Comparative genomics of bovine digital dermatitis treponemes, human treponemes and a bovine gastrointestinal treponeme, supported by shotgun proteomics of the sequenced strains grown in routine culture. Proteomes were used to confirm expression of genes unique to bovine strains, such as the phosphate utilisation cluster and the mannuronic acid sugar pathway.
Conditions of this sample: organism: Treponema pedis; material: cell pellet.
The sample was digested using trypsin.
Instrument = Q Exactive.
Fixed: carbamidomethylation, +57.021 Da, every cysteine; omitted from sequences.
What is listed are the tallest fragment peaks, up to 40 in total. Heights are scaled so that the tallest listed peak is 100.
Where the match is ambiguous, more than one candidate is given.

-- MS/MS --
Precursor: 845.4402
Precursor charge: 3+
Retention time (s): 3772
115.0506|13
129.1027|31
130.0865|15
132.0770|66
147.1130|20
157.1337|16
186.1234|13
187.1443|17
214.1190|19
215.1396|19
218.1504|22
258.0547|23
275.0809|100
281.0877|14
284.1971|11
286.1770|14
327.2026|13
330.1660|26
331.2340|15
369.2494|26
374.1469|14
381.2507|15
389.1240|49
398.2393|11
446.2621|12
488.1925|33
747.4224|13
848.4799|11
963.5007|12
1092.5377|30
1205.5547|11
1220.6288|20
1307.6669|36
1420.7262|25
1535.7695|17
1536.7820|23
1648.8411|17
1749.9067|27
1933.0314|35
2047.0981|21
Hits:
* NCNVIAITIDLSKEDTSTLDLAK (very strong)
Calculated mass: 2533.2945 Da | Error: +1.7 ppm | Explained intensity: 76% | Bonds covered: 16 of 22 | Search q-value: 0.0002 | Observed mass: 2533.299 Da | Order not fixed by the main ion series: N1-C2, I5-I7, D10-L11, S17-L19
What each peak is: b2 (275.0809) | b3 (389.1240) | y12 (1307.6669) | b4 (488.1925) | y1-H2O (129.1027) | y10 (1092.5377) | y16 (1749.9067) | int TID (330.1660) | b2-NH3 (258.0547) | y14 iso1 (1536.7820) | y2 (218.1504) | y19 (2047.0981) | y1 (147.1130) | y11 (1220.6288) | int IT (215.1396) | int NV (214.1190) | y15 (1648.8411) | y14 (1535.7695) | int IT-CO (187.1443) | y3 (331.2340) | y1-NH3 (130.0865) | int AIT (286.1770) | int CNV (374.1469) | int NV-CO (186.1234) | y7 (747.4224) | int NVI (327.2026) | y4 (446.2621) | y9 (963.5007) | y8 (848.4799) | int VIA (284.1971) | int NVIA (398.2393)